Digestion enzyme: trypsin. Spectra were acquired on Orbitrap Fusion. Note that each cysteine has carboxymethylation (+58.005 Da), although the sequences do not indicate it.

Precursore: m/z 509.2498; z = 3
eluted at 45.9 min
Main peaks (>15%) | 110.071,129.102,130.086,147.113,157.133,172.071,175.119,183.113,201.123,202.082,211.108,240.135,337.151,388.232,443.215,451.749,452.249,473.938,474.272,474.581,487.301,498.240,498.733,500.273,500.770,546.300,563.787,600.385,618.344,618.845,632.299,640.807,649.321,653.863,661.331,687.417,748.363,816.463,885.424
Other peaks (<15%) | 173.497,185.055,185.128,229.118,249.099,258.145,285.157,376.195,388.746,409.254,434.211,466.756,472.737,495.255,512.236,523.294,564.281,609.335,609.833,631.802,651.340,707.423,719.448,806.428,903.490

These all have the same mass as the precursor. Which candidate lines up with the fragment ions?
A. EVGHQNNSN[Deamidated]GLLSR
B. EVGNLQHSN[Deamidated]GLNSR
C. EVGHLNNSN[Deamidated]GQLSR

Select B (EVGNLQHSN[Deamidated]GLNSR). How many b and y ions match? 3 for A, 10 for B and 4 for C.

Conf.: 99%
Fragment matches: y7 (748.363); a2 (201.123); y5 (546.300); y12 2+ (649.321); y8 2+ (443.215); y6 (661.331); y8 (885.424); y12-NH3 2+ (640.807); immonium H (110.071); b2-H2O (211.108); y1 (175.119); y9-NH3 2+ (498.733); y9-H2O 2+ (498.240); y10 2+ (563.787); y8-H2O 2+ (434.211); GNL internal (285.157); y3 (376.195); b5-H2O (495.255); b2 (229.118); a3 (258.145)